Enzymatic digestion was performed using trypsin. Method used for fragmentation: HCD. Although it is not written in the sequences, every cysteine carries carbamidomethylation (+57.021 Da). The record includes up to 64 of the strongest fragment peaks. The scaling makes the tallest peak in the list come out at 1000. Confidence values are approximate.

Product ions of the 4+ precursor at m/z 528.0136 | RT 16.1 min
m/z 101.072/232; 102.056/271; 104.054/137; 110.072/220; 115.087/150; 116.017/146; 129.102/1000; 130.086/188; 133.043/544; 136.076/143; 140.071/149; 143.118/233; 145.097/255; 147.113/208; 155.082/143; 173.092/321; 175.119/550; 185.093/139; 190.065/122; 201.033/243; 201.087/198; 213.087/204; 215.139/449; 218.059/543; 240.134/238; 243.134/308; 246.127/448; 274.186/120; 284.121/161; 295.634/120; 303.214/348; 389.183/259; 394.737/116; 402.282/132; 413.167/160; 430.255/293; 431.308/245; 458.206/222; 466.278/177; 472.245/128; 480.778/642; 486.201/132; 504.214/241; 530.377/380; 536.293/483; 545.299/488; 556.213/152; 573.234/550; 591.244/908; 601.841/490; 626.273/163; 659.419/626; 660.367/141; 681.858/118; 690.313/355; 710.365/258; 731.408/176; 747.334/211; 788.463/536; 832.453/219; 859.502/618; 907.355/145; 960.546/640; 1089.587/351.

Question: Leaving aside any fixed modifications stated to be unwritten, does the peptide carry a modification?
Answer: Negative.

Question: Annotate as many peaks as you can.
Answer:
* 147.113 = y1
* 303.214 = y2
* 431.308 = y3
* 530.377 = y4
* 659.419 = y5
* 788.463 = y6
* 394.737 = y6 2+
* 859.502 = y7
* 430.255 = y7 2+
* 960.546 = y8
* 480.778 = y8 2+
* 1089.587 = y9
* 545.299 = y9 2+
* 601.841 = y10 2+
* 681.858 = y11 2+
* 710.365 = y12 2+
* 389.183 = b3
* 504.214 = b4
* 591.244 = b5
* 690.313 = b6
* 747.334 = b7
* 129.102 = y1-H2O
* 130.086 = y1-NH3
* 536.293 = y9-H2O 2+
* 486.201 = b4-H2O
* 573.234 = b5-H2O
* 145.097 = TA-CO internal
* 155.082 = TA-H2O internal
* 173.092 = TA internal
* 190.065 = GC-CO internal
* 201.087 = AE internal
* 215.139 = LE-CO internal
* 218.059 = GC internal
* 243.134 = LE internal
* 102.056 = imm(E)
* 104.054 = imm(M)
* 133.043 = imm(C(cam))

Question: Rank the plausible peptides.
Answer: KMEDSVGCLETAEEVKRK
Est. probability: 99%
Alternative assignments: none

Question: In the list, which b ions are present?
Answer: b3, b4, b5, b6 and b7.

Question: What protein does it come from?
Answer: Myosin-9 (MYH9, P35579), residues 1372 to 1389.